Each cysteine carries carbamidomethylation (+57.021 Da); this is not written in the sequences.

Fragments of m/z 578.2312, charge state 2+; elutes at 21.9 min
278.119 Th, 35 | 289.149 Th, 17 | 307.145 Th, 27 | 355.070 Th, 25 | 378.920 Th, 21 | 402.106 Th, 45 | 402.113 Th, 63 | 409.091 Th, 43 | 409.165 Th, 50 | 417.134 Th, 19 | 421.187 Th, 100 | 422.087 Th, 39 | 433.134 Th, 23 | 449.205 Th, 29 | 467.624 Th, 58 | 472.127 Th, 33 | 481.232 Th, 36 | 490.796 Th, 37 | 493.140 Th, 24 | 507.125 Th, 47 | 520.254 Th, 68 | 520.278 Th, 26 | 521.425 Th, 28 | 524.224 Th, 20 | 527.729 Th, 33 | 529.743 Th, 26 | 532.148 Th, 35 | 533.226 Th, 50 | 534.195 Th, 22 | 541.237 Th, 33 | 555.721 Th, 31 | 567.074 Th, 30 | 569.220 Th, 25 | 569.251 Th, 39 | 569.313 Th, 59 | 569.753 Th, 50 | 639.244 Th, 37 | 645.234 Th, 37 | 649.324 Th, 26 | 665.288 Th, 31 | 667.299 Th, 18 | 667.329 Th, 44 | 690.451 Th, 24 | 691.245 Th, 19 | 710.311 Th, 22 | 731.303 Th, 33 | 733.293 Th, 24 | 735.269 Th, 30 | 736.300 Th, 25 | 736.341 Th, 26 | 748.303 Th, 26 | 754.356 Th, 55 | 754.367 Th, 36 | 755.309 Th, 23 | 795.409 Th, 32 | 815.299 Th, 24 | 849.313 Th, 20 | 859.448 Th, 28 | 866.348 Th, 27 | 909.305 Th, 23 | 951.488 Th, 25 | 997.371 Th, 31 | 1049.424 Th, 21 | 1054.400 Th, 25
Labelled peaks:
421.187,y3
520.254,y4
754.356,y6
402.106,b3
667.329,y5
997.371,y7
735.269,b6
307.145,y2
736.341,y6-H2O
1054.400,y8
569.220,precursor-H2O(2+)
849.313,b7
Best hit: TGY[+79.9663]SFVNCK
Confidence in the match: confident
PTMs: phosphorylation on Y3; Chemical formula: C47H71N12O18PS; Monoisotopic mass: 1154.4468 Da; Share of listed intensity explained: 23%; Precursor neutral mass: 1154.448 Da; Order not fixed by the main ion series: C8-K9

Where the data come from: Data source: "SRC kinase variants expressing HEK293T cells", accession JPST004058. Taxon: Homo sapiens. Experimental condition: strain: HEK293T; material: cell lysate; extract: TiO2 phosphopeptide enrichment. The peptides result from digestion with trypsin.